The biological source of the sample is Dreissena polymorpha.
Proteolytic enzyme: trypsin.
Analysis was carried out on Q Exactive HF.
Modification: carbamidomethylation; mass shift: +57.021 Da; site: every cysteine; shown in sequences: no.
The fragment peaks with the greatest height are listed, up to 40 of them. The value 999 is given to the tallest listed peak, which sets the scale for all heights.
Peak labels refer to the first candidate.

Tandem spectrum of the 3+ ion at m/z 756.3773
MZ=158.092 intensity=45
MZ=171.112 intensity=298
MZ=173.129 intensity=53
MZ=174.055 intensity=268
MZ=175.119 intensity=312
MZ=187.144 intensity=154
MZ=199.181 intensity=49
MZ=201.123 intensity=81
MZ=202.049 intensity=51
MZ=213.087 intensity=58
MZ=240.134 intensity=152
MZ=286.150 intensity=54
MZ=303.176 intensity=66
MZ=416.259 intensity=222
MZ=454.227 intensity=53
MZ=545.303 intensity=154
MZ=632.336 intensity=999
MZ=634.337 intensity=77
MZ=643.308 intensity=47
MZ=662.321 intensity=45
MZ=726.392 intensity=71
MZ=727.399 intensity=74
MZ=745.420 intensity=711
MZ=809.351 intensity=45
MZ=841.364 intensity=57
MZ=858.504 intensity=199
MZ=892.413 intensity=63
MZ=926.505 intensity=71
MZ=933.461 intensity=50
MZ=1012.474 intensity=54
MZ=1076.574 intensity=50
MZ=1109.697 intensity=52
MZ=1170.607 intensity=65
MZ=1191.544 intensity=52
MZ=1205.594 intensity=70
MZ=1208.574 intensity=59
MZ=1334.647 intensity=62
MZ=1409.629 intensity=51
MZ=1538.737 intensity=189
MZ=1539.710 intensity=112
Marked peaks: 175.119 is y1+ +R, 303.176 is y2+ +Q, 416.259 is y3+ +L, 545.303 is y4+ +E, 632.336 is y5+ +S, 745.420 is y6+ +L, 858.504 is y7+ +L, 1076.574 is y8+ +W(+31.99), 1205.594 is y9+ +E, 1334.647 is y10+ +E, 1538.737 is y12+ +GF, 171.112 is b2+ +GL, 933.461 is b9+, 1191.544 is b11+ +EE, 1409.629 is b12+ +W(+31.99), 158.092 is y1-NH3+, 286.150 is y2-NH3+, 727.399 is y6-H2O+, 454.227 is b5-H2O+, 173.129 is int LS-CO, 201.123 is int LS
Top hit: GLETAEKGFEEW(+31.99)LLSELQR, 90%
Mods: dioxidation on W12
Formula: C100H155N25O35
Calculated monoisotopic mass: 2266.1117 Da
Error: -0.7 ppm
Protein: F-actin cross-linking protein (DPMN_090261, A0A9D4KXE1)
Position in protein: 369-387
Organism: Dreissena polymorpha
Order not shown by the fragments: G1-L2, E3-K7, G8-F9